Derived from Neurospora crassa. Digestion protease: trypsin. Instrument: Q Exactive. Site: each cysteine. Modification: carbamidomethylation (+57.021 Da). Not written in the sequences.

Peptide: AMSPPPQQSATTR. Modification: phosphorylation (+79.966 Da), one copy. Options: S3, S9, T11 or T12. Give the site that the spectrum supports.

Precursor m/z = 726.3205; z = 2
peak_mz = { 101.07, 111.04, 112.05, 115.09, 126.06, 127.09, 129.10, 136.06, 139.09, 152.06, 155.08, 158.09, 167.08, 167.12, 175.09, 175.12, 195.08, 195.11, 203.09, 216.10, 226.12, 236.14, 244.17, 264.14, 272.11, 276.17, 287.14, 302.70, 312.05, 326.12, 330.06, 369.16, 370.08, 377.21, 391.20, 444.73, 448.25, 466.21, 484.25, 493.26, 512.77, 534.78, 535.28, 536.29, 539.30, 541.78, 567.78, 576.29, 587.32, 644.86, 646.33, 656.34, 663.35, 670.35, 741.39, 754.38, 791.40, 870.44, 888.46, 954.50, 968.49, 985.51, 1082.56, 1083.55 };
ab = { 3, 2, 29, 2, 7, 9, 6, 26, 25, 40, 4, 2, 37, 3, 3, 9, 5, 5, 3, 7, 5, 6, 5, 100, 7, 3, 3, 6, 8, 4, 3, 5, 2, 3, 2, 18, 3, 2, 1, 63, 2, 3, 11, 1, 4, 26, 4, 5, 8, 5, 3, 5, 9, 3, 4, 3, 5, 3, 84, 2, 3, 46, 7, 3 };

The signal assigned to y9²⁺ at 493.26, y8 at 888.46 and y9 at 985.51 is compatible with S3 and not with S9. S3 fits y9²⁺ at 493.26, y8 at 888.46 and y9 at 985.51; the alternative, T11, fails to. On the basis of y9²⁺ at 493.26, y8 at 888.46 and y9 at 985.51, the site that fits is S3, not T12. S3 is the modified position, so the peptide reads AMS(ph)PPPQQSATTR.

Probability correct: 99%
Peak annotations: 175.12 is y1, 276.17 is y2, 377.21 is y3, 448.25 is y4, 535.28 is y5, 663.35 is y6, 791.40 is y7, 888.46 is y8, 444.73 is y8²⁺, 985.51 is y9, 493.26 is y9²⁺, 1082.56 is y10, 541.78 is y10²⁺, 203.09 is b2, 370.08 is b3, 158.09 is y1-NH3, 646.33 is y6-NH3, 870.44 is y8-H2O, 968.49 is y9-NH3, 484.25 is y9-H2O²⁺, 576.29 is y11-H3PO4²⁺, 272.11 is b3-H3PO4, 369.16 is b4-H3PO4, 466.21 is b5-H3PO4, 175.09 is a2, 167.12 is internal-PP-CO, 195.11 is internal-PP, 216.10 is internal-QS, 226.12 is internal-PQ, 287.14 is internal-QSA, 101.07 is imm. Q